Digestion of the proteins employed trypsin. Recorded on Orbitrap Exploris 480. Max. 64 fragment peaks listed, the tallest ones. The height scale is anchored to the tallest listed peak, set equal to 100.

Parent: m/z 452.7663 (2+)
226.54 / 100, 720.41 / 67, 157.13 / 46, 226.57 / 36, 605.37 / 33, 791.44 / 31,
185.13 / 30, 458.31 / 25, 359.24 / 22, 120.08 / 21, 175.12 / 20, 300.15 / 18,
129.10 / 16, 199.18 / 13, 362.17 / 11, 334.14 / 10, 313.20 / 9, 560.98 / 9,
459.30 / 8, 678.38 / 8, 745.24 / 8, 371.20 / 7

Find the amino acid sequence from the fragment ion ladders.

The precursor is at m/z 452.7663, its charge is 2+, and its neutral mass is 903.518 Da.

Start at 19.018 (water plus a proton) and follow the y series from the C-terminus:
y1 175.12: +156.10 = R
y3 359.24: +184.12 = a gap that could be A + L/I
y4 458.31: +99.07 = V
y5 605.37: +147.06 = F
y6 720.41: +115.04 = D
y7 791.44: +71.03 = A
Mass difference, last y ion to MH+: 113.09 = L/I

b ions in order from the N-terminus, measured from a proton (1.007):
b2 185.13: +184.12 = a gap that could be A + L/I
b3 300.15: +115.02 = D

Together the steps give LADFV[gap 184.12]R, with each open stretch written as its mass. Any L could be I.

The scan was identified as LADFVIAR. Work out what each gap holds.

184.12 = IA (calculated 184.121)
Its calculated mass is 903.518 Da, and the precursor gives 903.518.

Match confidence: secure, 99%
Marked peaks: 175.12 (y1 +R) | 359.24 (y3 +IA) | 458.31 (y4 +V) | 605.37 (y5 +F) | 720.41 (y6 +D) | 791.44 (y7 +A) | 185.13 (b2 +LA) | 300.15 (b3 +D) | 157.13 (a2) | 334.14 (int. ADF) | 362.17 (int. DFV) | 120.08 (immonium F)